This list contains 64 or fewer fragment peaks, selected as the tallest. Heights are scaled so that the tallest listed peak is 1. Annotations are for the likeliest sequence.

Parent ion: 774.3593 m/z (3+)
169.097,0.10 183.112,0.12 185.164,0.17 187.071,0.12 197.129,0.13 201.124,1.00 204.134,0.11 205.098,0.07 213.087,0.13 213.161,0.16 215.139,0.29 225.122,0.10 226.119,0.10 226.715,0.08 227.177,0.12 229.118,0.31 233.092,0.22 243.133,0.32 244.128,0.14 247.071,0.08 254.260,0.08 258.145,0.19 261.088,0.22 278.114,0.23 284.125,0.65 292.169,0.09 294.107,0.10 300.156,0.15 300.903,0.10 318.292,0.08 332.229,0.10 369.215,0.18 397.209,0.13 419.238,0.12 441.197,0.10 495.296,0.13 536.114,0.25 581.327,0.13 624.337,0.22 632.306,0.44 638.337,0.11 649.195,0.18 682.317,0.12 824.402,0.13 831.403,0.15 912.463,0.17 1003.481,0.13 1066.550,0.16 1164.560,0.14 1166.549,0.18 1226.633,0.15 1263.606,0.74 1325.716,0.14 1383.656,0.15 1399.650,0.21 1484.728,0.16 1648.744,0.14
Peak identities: 204.134 -> y2+ | 332.229 -> y3+ | 495.296 -> y4+ | 624.337 -> y5+ | 1066.550 -> y9+ | 1399.650 -> y12+ | 278.114 -> b2+ | 261.088 -> b2-NH3+
Candidates:
  YNPADIFTGEM[Oxidation]DDLVEYKGK - very likely
Molecular formula: C103H153N23O36S | Intensity explained: 13% | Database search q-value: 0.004 | Species: Anaerostipes caccae

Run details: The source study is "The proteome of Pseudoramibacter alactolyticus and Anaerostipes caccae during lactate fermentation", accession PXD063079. The study covers Anaerostipes caccae and Pseudoramibacter alactolyticus. Sample details: material: cells; time: mid-exponential phase. The digest was prepared with trypsin. Instrument = Q Exactive; fragmentation = HCD.